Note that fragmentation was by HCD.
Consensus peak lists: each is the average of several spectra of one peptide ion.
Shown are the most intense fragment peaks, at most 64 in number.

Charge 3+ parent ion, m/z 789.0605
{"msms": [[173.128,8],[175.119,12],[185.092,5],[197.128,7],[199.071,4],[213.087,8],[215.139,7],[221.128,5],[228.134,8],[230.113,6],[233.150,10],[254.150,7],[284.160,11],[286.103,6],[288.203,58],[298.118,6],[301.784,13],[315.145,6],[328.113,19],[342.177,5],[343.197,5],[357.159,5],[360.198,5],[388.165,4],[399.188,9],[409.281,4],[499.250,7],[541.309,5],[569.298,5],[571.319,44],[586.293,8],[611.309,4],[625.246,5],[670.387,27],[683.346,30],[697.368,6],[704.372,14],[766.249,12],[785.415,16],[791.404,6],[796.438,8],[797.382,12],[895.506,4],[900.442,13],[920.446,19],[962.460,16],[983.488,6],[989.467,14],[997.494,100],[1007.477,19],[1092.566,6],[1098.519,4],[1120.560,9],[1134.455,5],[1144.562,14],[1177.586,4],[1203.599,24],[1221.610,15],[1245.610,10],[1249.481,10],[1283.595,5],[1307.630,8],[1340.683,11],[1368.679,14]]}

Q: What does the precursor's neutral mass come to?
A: With 1.00728 as the proton mass, (m/z − 1.00728) × 3 = 2364.160 Da.

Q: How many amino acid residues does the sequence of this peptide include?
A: The peptide is 21 residues long.

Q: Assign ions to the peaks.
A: 175.119 [y1], 288.203 [y2], 571.319 [y5], 670.387 [y6], 785.415 [y7], 900.442 [y8], 997.494 [y9], 499.250 [y9++], 1144.562 [y10], 1245.610 [y11], 541.309 [b5], 704.372 [b6], 791.404 [b7], 920.446 [b8], 1007.477 [b9], 1120.560 [b10], 1221.610 [b11], 611.309 [b11++], 1368.679 [b12], 1340.683 [y12-H2O], 989.467 [b9-H2O], 1203.599 [b11-H2O], 1092.566 [a10], 185.092 [internal-PD-CO], 197.128 [internal-VP], 213.087 [internal-PD], 215.139 [internal-LT], 328.113 [internal-PDD]

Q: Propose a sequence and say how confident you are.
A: LRAEAYSESLTFPDDVPADLR
Confidence: confident, 99%

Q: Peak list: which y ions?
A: y1, y2, y5, y6, y7, y8, y9, y10 and y11.

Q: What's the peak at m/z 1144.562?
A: Identity of m/z 1144.562: y10 - the last 10 residues (FPDDVPADLR), charge 1+.

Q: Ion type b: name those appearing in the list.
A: b5, b6, b7, b8, b9, b10, b11 and b12.